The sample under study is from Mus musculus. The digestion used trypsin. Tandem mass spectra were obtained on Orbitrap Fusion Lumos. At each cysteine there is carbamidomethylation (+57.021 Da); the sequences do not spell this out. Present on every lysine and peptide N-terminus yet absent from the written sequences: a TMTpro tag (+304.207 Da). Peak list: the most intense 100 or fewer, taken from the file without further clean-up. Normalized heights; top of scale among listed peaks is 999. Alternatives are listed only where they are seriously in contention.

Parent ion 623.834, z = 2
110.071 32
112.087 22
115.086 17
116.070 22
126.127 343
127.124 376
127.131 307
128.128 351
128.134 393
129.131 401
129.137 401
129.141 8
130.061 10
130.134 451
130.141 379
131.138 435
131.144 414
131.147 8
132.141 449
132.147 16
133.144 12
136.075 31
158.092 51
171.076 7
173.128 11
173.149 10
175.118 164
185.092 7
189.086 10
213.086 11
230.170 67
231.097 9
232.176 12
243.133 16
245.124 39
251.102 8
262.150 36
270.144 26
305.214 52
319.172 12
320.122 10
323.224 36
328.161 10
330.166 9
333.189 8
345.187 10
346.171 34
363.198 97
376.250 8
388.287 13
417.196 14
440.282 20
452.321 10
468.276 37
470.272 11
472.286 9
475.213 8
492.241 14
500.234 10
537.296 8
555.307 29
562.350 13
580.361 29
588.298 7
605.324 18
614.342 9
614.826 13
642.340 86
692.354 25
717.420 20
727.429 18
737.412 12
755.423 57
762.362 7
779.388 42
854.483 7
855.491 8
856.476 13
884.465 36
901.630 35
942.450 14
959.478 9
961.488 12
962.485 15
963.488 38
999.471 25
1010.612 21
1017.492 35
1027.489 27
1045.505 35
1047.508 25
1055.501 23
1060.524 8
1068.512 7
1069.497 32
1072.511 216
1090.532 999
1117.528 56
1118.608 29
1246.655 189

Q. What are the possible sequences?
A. YSSLETSR
Probability correct: 0.99

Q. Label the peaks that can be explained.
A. 175.12 y1 +R, 262.15 y2 +S, 363.20 y3 +T, 492.24 y4 +E, 605.32 y5 +L, 692.35 y6 +S, 779.39 y7 +S, 468.28 b1 +Y, 555.31 b2 +S, 642.34 b3 +S, 755.42 b4 +L, 884.47 b5 +E, 158.09 y1-17, 245.12 y2-17, 345.19 y3-18, 346.17 y3-17, 475.21 y4-17, 588.30 y5-17, 762.36 y7-17, 537.30 b2-18, 737.41 b4-18, 440.28 a1, 614.34 a3, 727.43 a4, 856.48 a5, 614.83 precursor-18^2, 1246.66 precursor, 330.17 int(SLE), 417.20 int(SSLE), 112.09 R-17 immonium, 136.08 Y immonium, 305.21 intact tag, 126.13 tag reporter, 127.12 tag reporter, 127.13 tag reporter, 128.13 tag reporter, 128.13 tag reporter, 129.13 tag reporter, 129.14 tag reporter, 129.14 tag reporter, 130.13 tag reporter, 130.14 tag reporter, 131.14 tag reporter, 131.14 tag reporter, 131.15 tag reporter, 132.14 tag reporter, 132.15 tag reporter, 133.14 tag reporter

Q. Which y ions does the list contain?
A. y1, y2, y3, y4, y5, y6 and y7.

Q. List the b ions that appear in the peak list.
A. b1, b2, b3, b4 and b5.